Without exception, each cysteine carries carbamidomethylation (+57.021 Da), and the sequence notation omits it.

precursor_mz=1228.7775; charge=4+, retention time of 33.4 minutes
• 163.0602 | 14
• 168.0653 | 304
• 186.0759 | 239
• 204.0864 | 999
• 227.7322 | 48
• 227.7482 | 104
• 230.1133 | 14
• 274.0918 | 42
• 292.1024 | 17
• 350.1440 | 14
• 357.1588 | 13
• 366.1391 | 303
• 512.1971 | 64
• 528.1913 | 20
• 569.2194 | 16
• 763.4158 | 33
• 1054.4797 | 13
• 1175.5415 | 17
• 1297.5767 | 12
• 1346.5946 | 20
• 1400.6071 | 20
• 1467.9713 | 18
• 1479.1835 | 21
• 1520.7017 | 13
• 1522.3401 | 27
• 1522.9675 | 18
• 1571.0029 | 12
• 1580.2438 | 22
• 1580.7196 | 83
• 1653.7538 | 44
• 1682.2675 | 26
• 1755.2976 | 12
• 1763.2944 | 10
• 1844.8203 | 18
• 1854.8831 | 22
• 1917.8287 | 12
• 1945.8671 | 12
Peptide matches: no peptide assigned
Precursor neutral mass: 4911.081 Da

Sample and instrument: Digestion: trypsin. The method of fragmentation was HCD.